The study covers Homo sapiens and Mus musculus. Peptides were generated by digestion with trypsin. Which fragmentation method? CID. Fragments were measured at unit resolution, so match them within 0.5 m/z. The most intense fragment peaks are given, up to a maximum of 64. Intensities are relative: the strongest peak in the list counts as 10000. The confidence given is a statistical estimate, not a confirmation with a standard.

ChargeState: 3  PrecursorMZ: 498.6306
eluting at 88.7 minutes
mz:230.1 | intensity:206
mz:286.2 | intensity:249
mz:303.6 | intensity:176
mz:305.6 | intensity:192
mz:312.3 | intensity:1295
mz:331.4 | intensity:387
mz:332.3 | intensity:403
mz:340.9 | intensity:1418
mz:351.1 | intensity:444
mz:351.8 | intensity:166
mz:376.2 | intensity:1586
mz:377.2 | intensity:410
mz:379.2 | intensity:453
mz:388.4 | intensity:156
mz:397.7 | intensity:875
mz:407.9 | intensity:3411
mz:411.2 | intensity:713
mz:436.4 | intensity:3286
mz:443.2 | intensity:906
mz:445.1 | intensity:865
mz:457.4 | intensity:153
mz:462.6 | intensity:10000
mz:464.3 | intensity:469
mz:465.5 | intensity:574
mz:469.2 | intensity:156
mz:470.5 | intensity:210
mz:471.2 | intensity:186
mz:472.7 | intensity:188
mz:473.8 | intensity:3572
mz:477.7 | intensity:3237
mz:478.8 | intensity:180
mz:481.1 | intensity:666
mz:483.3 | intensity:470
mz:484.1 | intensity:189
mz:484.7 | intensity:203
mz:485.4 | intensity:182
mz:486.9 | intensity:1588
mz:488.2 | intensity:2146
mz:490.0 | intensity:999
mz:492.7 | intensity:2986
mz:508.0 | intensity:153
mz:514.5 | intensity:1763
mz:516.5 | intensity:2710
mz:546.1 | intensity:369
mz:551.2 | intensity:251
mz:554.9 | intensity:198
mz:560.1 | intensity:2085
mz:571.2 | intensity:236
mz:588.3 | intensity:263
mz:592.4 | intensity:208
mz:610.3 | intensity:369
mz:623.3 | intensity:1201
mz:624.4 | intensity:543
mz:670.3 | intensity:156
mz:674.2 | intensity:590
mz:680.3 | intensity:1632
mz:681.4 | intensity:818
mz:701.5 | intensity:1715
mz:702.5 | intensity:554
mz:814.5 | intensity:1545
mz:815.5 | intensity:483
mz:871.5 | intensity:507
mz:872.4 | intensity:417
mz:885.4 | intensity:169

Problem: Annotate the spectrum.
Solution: 312.3 [y3++]; 340.9 [y4++]; 351.1 [b5++]; 376.2 [y1]; 377.2 [y1 M+1]; 407.9 [b6++]; 436.4 [b7++]; 492.7 [parent-H2O+++]; 516.5 [b8++]; 560.1 [b9++]; 588.3 [b4]; 623.3 [y3]; 624.4 [y3 M+1]; 680.3 [y4]; 681.4 [y4 M+1]; 701.5 [b5]; 702.5 [b5 M+1]; 814.5 [b6]; 815.5 [b6 M+1]; 871.5 [b7]

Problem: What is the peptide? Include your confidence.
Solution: (+229.16)-SLSALLGC(+57.02)SK(+229.16)
Assignment confidence: 98%

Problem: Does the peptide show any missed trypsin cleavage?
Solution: No site was missed.

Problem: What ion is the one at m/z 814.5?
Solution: The signal at m/z 814.5 is annotated b6: the first 6 residues (SLSALL), charge 1+.

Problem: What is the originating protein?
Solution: Probable E3 ubiquitin-protein ligase HERC1 (HERC1, Q15751, Homo sapiens), residues 2518 to 2527 (other genes whose proteins hold it: 1).

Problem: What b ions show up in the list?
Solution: b4, b5, b6, b7, b8 and b9.